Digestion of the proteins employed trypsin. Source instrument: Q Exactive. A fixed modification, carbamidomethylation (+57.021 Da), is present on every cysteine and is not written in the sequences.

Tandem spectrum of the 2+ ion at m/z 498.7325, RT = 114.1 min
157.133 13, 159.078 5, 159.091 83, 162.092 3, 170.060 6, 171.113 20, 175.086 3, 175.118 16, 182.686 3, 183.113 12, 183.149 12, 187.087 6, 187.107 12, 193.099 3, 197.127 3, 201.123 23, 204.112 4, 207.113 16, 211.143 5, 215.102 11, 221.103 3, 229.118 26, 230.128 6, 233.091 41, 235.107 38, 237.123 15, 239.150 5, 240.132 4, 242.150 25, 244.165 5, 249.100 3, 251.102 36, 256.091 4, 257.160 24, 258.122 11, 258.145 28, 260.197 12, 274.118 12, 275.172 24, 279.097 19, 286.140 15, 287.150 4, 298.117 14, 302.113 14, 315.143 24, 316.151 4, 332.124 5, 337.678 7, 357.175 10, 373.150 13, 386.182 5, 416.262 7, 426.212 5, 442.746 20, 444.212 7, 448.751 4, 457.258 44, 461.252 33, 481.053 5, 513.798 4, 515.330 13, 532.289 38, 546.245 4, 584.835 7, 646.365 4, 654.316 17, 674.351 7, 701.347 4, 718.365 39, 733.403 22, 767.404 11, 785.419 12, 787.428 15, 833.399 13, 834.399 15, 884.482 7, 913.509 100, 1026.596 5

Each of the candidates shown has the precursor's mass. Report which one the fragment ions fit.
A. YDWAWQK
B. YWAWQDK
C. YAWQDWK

A, sequence YDWAWQK.

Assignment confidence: 99%
Peak annotations:
159.091 → immonium W
251.102 → a2
257.160 → y2-H2O
258.145 → y2-NH3
275.172 → y2
279.097 → b2
373.150 → internal DWA
386.182 → internal AWQ
461.252 → y3
532.289 → y4
701.347 → y5-NH3
718.365 → y5
833.399 → y6